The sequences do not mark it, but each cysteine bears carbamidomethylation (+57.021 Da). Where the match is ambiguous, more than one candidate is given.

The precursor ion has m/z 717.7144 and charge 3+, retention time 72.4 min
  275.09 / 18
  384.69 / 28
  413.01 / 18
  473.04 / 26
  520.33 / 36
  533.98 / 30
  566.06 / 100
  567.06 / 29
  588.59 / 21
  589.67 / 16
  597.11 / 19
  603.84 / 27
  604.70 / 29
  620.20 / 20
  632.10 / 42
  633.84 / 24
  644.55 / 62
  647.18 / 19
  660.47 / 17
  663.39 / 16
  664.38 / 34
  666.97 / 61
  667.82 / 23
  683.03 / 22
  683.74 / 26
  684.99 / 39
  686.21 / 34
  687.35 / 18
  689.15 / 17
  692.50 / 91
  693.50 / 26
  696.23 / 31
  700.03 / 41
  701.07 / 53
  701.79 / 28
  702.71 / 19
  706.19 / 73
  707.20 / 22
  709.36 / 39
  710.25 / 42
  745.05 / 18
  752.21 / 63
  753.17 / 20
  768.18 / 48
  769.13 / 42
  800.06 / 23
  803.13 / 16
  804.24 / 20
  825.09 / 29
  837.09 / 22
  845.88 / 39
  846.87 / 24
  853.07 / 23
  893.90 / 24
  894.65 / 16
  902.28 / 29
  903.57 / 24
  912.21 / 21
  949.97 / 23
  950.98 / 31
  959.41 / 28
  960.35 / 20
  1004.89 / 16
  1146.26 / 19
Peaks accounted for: 768.18 [y7+], 384.69 [y7++], 696.23 [y14++], 845.88 [y16++ +WL], 959.41 [y18++ +IL], 647.18 [b5+], 620.20 [b11++], 692.50 [b13++ +SG]
Proposed peptide: SFILWLHGLGDSGPANEPIK
Posterior probability: 90%
Modifications: none; Formula: C100H151N25O28; Calculated mass: 2150.1160 Da; Explained intensity: 15%; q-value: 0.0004; Residues the ladder does not order: S1-F2, H7-D11, S12-G13, P14-K20

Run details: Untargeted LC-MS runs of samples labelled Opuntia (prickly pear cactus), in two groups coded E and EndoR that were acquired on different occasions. Digestion protease: trypsin. The fragments were produced by CID. Fragment masses are of low resolution, good to about 0.5 m/z.